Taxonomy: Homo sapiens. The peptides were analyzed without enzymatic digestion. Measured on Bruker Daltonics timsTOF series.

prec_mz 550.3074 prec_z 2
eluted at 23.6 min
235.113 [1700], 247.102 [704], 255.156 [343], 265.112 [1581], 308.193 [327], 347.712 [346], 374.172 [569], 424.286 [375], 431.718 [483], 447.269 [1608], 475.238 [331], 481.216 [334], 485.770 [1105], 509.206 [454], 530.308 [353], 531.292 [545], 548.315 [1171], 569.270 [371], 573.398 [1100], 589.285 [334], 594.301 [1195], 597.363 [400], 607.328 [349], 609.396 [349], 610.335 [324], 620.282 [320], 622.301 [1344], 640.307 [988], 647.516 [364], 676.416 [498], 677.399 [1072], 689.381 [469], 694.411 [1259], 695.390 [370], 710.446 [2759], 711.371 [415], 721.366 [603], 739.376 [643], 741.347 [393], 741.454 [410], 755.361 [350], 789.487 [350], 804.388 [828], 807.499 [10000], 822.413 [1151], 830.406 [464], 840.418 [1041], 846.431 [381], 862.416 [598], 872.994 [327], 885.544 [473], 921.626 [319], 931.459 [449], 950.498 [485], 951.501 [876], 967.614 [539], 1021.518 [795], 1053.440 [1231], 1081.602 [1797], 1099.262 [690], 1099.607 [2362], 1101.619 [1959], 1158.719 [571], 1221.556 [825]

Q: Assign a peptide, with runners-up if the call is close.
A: EYPHIVTKL (prob. 99%)

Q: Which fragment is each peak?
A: 573.398 = y5, 710.446 = y6, 807.499 = y7, 640.307 = b5, 739.376 = b6, 840.418 = b7, 789.487 = y7-H2O, 509.206 = b4-H2O, 622.301 = b5-H2O, 721.366 = b6-H2O, 822.413 = b7-H2O, 950.498 = b8-H2O, 951.501 = b8-NH3, 265.112 = a2, 711.371 = a6, 1099.607 = precursor, 235.113 = int(PH), 447.269 = int(PHIV), 548.315 = int(PHIVT), 676.416 = int(PHIVTK)

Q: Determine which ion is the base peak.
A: Ion y7 is the peak at m/z 807.499: the last 7 residues (PHIVTKL), charge 1+.